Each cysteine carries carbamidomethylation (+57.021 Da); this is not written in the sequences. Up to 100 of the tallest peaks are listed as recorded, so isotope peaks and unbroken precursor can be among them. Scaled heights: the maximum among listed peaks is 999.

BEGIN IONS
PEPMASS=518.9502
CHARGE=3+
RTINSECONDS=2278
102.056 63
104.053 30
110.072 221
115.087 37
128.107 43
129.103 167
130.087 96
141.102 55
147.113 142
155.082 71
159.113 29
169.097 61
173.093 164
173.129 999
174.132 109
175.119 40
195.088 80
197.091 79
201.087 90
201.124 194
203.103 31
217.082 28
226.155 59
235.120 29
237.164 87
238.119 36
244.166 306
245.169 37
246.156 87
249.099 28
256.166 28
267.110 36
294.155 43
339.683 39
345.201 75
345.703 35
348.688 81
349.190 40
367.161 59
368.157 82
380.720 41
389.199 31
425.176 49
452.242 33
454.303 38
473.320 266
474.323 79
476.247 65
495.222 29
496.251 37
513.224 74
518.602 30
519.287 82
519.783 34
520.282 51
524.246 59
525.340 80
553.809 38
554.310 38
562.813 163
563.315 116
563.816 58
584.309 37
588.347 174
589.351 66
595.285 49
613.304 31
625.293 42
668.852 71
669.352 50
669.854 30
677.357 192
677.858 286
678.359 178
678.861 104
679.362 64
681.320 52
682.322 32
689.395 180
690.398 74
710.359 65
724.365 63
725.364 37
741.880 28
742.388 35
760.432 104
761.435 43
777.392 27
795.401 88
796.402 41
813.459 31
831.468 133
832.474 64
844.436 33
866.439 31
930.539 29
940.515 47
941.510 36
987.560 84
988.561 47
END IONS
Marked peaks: 147.11 y1 +K, 473.32 y4 +GRL, 237.16 y4++, 588.35 y5 +D, 689.40 y6 +T, 345.20 y6++, 760.43 y7 +A, 380.72 y7++, 831.47 y8 +A, 930.54 y9 +V, 987.56 y10 +G, 562.81 y11++ +H, 677.86 y13++ +TE, 452.24 y13+++, 201.12 b2 +SL, 625.29 b6, 724.37 b7 +V, 795.40 b8 +A, 866.44 b9 +A, 129.10 y1-H2O, 130.09 y1-NH3, 813.46 y8-H2O, 553.81 y11-H2O++, 668.85 y13-H2O++, 777.39 b8-H2O, 389.20 b8-H2O++, 173.13 a2, 155.08 int(AT-H2O), 173.09 int(AT), 195.09 int(HG), 217.08 int(TD), 249.10 int(EH-H2O), 267.11 int(EH), 294.16 int(HGV), 368.16 int(TEH), 425.18 int(TEHG), 102.06 immonium E, 110.07 immonium H, 174.13 a2 M+1, 345.70 y6++ M+1, 474.32 y4 M+1, 554.31 y11-H2O++ M+1, 563.32 y11++ M+1, 563.82 y11++ M+2, 589.35 y5 M+1, 669.35 y13-H2O++ M+1, 669.85 y13-H2O++ M+2, 678.36 y13++ M+1, 678.86 y13++ M+2, 679.36 y13++ M+3, 690.40 y6 M+1, 725.36 b7 M+1, 761.44 y7 M+1, 796.40 b8 M+1, 832.47 y8 M+1, 988.56 y10 M+1
Proposed peptides:
1. SLTEHGVAATDGRLK (90%)
PTMs: none; Molecular formula: C65H111N21O23; Calculated mass: 1553.8162 Da; Precursor error: +8.1 ppm; Matched intensity: 70%; Backbone bonds with an ion: 10 of 14; Species: Homo sapiens; Order not fixed by the main ion series: S1-L2, T3-E4, G12-L14

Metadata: The sample was obtained from Homo sapiens. Experimental condition: method: Q Exactive, LC-MS/MS. The digestion used trypsin. The data were collected using HCD fragmentation.